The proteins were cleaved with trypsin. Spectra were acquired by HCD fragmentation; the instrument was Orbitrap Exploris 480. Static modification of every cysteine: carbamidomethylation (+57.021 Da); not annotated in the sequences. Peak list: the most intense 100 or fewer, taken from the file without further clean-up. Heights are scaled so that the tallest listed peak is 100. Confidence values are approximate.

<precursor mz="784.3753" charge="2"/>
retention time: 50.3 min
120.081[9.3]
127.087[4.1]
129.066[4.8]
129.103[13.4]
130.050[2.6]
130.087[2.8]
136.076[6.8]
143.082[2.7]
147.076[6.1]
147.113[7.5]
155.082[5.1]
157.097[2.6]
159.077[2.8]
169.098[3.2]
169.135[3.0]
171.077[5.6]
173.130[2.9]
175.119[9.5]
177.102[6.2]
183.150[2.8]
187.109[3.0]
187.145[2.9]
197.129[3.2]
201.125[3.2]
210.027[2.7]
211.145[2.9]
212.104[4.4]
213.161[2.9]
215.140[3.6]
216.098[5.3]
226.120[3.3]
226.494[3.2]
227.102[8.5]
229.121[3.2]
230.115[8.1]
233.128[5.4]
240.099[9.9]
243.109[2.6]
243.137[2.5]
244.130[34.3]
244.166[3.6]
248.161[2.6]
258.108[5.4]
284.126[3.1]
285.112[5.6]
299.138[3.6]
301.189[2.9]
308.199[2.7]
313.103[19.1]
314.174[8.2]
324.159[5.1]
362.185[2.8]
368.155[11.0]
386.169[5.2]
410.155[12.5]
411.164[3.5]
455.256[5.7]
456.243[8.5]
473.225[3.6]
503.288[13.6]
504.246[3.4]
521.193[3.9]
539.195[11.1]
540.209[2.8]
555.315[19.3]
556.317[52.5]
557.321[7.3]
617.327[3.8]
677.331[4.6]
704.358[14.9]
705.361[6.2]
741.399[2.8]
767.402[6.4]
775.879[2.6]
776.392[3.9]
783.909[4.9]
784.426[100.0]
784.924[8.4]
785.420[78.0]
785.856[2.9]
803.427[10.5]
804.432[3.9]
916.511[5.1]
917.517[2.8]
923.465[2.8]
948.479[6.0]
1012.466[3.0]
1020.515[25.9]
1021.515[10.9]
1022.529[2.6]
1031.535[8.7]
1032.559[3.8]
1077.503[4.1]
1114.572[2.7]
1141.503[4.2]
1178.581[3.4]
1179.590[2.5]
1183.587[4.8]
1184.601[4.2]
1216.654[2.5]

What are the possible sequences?
GFGGAM(+15.99)DLVSNPSATK
Match probability: 99%

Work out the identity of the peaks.
120.08 (immonium F); 129.10 (y1-H2O); 130.09 (y1-NH3); 147.11 (y1); 177.10 (a2); 248.16 (y2); 301.19 (y3-H2O); 503.29 (y5); 617.33 (y6); 704.36 (y7); 705.36 (y7 M+1); 803.43 (y8); 804.43 (y8 M+1); 916.51 (y9); 917.52 (y9 M+1); 1031.54 (y10); 1114.57 (y11-CH4SO); 1178.58 (y11); 1179.59 (y11 M+1)

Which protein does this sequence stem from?
3-oxoacid CoA-transferase (SEUCBS140593_003085, A0ABP0BC67, Sporothrix eucalyptigena), residues 426 to 441; the same sequence is also encoded elsewhere (other genes: 2).